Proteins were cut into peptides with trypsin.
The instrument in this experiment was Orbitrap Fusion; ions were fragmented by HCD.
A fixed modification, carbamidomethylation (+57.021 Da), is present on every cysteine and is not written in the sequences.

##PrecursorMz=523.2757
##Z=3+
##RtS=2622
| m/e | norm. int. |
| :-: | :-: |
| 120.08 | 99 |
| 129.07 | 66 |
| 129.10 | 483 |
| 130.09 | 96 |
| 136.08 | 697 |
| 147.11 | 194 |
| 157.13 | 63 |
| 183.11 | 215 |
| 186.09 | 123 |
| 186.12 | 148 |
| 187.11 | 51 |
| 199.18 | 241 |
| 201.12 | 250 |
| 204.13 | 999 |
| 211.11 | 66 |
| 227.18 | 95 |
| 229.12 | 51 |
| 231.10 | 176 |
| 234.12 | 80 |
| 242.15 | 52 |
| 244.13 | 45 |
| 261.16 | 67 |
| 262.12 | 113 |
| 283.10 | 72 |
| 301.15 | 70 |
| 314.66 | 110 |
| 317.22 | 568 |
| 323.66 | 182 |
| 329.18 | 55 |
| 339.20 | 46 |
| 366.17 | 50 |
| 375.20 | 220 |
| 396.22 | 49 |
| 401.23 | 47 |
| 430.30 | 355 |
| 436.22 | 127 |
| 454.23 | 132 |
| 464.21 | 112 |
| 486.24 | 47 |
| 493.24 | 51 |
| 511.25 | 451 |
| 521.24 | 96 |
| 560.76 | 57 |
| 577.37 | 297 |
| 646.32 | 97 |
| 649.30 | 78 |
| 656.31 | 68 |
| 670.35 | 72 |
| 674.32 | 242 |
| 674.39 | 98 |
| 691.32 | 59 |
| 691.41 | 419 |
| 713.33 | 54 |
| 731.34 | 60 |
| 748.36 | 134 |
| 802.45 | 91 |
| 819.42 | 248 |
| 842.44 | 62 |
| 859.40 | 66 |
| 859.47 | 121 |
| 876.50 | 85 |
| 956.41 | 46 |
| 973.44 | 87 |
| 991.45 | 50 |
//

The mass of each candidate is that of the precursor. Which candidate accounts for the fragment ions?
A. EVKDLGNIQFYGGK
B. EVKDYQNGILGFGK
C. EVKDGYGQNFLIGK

Answer: C
Counting the matched b and y ions gives 5 for A, 6 for B and 10 for C.

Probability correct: 0.99
What each peak is: 147.11 -> y(1) +K; 204.13 -> y(2) +G; 317.22 -> y(3) +I; 430.30 -> y(4) +L; 577.37 -> y(5) +F; 691.41 -> y(6) +N; 876.50 -> y(8) +GQ; 670.35 -> y(12)^2; 229.12 -> b(2) +EV; 991.45 -> b(9); 129.10 -> y(1)-H2O; 130.09 -> y(1)-NH3; 186.12 -> y(2)-H2O; 187.11 -> y(2)-NH3; 674.39 -> y(6)-NH3; 802.45 -> y(7)-NH3; 859.47 -> y(8)-NH3; 211.11 -> b(2)-H2O; 339.20 -> b(3)-H2O; 454.23 -> b(4)-H2O; 511.25 -> b(5)-H2O; 674.32 -> b(6)-H2O; 731.34 -> b(7)-H2O; 366.17 -> b(7)-H2O^2; 859.40 -> b(8)-H2O; 973.44 -> b(9)-H2O; 560.76 -> b(10)-H2O^2; 201.12 -> a(2); 186.09 -> int(GQ); 199.18 -> int(LI-CO); 227.18 -> int(LI); 234.12 -> int(NF-CO); 244.13 -> int(KD); 261.16 -> int(FL); 262.12 -> int(NF); 301.15 -> int(KDG); 375.20 -> int(NFL); 464.21 -> int(KDGY); 120.08 -> immonium F; 136.08 -> immonium Y